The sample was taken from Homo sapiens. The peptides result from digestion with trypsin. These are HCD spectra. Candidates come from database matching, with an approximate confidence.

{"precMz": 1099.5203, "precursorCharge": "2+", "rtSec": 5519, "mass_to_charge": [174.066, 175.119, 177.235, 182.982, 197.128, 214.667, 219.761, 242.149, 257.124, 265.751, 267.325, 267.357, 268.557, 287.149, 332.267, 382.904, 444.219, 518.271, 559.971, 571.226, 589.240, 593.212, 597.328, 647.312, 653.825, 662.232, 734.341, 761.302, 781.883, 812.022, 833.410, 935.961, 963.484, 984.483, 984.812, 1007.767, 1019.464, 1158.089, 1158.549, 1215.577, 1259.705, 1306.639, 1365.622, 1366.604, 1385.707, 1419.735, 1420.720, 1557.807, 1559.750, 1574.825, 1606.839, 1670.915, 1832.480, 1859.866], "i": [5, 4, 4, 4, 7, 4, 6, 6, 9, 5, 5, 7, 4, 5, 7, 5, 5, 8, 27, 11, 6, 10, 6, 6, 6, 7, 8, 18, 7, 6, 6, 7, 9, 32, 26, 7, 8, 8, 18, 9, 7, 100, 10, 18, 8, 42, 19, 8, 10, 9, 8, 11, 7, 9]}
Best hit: (carb)-FQNC(cam)SVLPGGVYVSETQNR [90%]
Mods: carbamylation on the N-terminus and carbamidomethylation on C4; Calculated mass: 2197.0222 Da; Error: +1.7 ppm; Species: Homo sapiens; Order taken from the database: F1-C4, S5-V6, P8-Y12, T16-N18
Peak annotations: 175.119 is y1, 518.271 is y4, 647.312 is y5, 734.341 is y6, 833.410 is y7, 1306.639 is y12, 653.825 is y12²⁺, 1419.735 is y13, 593.212 is b4, 1365.622 is b12, 662.232 is b5-H2O, 761.302 is b6-H2O